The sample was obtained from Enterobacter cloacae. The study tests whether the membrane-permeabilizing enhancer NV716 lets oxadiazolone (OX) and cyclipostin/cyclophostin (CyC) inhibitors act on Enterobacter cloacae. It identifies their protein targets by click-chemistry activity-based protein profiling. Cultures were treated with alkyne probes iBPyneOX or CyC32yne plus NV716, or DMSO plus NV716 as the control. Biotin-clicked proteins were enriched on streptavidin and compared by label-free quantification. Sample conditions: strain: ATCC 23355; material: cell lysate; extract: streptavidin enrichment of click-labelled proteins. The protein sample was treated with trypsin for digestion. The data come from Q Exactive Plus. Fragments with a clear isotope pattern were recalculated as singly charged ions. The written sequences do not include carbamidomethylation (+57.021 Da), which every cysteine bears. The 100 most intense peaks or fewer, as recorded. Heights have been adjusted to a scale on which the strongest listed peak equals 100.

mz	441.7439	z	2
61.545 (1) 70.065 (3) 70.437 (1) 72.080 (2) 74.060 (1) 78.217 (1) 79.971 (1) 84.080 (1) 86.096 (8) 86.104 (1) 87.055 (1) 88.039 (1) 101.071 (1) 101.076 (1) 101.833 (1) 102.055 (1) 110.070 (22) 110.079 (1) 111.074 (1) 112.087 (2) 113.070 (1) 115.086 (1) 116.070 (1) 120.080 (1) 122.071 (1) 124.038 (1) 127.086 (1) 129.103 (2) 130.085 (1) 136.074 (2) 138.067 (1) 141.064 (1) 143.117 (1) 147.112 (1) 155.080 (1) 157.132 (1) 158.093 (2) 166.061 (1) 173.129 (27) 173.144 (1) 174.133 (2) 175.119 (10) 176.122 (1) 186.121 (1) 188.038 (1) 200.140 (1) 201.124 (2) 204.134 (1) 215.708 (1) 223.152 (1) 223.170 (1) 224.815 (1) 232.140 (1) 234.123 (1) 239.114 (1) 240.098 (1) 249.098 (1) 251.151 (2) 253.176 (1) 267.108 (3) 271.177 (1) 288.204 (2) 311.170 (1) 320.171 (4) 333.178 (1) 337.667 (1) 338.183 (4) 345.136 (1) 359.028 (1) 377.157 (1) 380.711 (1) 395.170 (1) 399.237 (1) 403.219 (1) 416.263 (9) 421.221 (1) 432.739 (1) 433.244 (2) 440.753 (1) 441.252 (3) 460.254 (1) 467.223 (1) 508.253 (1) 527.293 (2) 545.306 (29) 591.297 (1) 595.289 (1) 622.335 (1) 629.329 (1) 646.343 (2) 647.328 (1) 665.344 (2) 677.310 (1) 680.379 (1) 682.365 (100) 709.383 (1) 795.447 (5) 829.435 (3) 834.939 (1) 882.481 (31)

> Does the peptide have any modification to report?
No modifications to list.

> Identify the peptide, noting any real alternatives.
SLHEQLR
Conf.: high
Other contenders: LSHEQLR - very low
More than one peptide fits the precursor and some of the fragments.

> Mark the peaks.
682.365 [y5], 882.481 [precursor], 545.306 [y4], 173.129 [a2], 110.070 [Imm-H], 175.119 [y1], 416.263 [y3], 86.096 [Imm-L/I], 795.447 [y6], 338.183 [b3], 320.171 [b3-18], 267.108 [HE internal], 158.093 [y1-17], 527.293 [y4-18], 201.124 [b2], 288.204 [y2], 251.151 [LH internal], 174.133 [a2+i], 112.087 [Imm-R-17], 665.344 [y5-17], 271.177 [y2-17], 111.074 [Imm-H+i], 239.114 [HE-28 internal], 432.739 [precursor-18^2], 399.237 [y3-17], 467.223 [b4], 508.253 [LHEQ internal], 395.170 [HEQ internal], 249.098 [HE-18 internal], 176.122 [y1+i], 595.289 [b5], 101.071 [Imm-Q], 377.157 [HEQ-18 internal], 102.055 [Imm-E]

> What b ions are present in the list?
b2, b3, b4 and b5.

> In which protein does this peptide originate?
Pseudouridine synthase (rluC, A0A7H8UI97), residues 162 to 168; it is shared, with other genes numbering 5.

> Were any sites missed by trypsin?
No missed cleavages.